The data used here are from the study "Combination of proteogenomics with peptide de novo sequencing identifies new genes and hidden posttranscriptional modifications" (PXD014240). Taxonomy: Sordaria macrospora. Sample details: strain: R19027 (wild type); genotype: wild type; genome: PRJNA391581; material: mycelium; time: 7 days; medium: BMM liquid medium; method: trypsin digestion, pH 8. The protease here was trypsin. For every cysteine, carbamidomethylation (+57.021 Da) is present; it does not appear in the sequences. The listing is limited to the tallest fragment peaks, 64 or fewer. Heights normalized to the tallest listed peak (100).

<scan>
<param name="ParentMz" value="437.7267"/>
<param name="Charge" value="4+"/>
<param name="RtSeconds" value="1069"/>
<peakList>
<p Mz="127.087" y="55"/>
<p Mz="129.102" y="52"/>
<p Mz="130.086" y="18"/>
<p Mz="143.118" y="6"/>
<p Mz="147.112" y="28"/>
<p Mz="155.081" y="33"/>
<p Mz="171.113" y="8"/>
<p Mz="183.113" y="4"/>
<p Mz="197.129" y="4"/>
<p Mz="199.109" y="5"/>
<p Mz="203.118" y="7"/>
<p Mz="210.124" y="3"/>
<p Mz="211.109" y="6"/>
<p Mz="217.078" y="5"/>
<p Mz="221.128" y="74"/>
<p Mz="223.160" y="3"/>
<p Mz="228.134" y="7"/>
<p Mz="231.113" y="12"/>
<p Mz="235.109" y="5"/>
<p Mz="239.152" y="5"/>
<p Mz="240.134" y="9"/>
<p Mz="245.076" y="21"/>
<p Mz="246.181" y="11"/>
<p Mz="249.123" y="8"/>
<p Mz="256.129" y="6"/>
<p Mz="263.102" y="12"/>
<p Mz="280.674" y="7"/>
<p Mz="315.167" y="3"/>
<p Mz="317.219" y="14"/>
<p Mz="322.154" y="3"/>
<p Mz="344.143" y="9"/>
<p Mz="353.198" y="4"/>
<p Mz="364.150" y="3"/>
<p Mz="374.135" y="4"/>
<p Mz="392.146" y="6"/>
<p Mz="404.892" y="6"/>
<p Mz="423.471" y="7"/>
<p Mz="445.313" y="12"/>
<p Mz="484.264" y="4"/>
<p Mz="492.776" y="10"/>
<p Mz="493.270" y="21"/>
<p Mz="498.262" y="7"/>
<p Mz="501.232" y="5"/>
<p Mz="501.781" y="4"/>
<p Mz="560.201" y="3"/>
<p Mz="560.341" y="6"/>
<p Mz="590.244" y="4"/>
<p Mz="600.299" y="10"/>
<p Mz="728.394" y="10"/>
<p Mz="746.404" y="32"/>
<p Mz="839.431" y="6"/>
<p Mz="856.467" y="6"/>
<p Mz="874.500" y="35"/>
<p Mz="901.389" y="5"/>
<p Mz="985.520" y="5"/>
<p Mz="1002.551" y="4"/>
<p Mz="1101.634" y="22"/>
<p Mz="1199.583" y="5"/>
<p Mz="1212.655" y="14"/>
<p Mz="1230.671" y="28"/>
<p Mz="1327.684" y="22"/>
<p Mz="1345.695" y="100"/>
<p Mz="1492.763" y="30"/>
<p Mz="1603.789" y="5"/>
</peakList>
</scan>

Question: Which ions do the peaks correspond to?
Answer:
- 147.112: y1 +K
- 246.181: y2 +V
- 317.219: y3 +A
- 445.313: y4 +K
- 223.160: y4^2
- 560.341: y5 +D
- 280.674: y5^2
- 746.404: y7 +GE
- 874.500: y8 +K
- 1002.551: y9 +Q
- 501.781: y9^2
- 1101.634: y10 +V
- 1230.671: y11 +E
- 1345.695: y12 +D
- 1492.763: y13 +F
- 498.262: y13^3
- 423.471: y15^4 +PT
- 155.081: b2 +GP
- 256.129: b3 +T
- 129.102: y1-H2O
- 130.086: y1-NH3
- 728.394: y7-H2O
- 492.776: y9-H2O^2
- 493.270: y9-NH3^2
- 1212.655: y11-H2O
- 1327.684: y12-H2O
- 127.087: a2
- 228.134: a3
- 143.118: internal AV-CO
- 171.113: internal AV
- 199.109: internal PT
- 221.128: internal TF-CO
- 231.113: internal TF-H2O
- 235.109: internal FD-CO
- 245.076: internal DE
- 249.123: internal TF
- 263.102: internal FD
- 315.167: internal KGE
- 344.143: internal DEV
- 364.150: internal TFD
- 374.135: internal FDE-H2O
- 392.146: internal FDE
- 590.244: internal PTFDE

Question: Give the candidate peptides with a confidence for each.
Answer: GPTFDEVQKGEDKAVK, 99%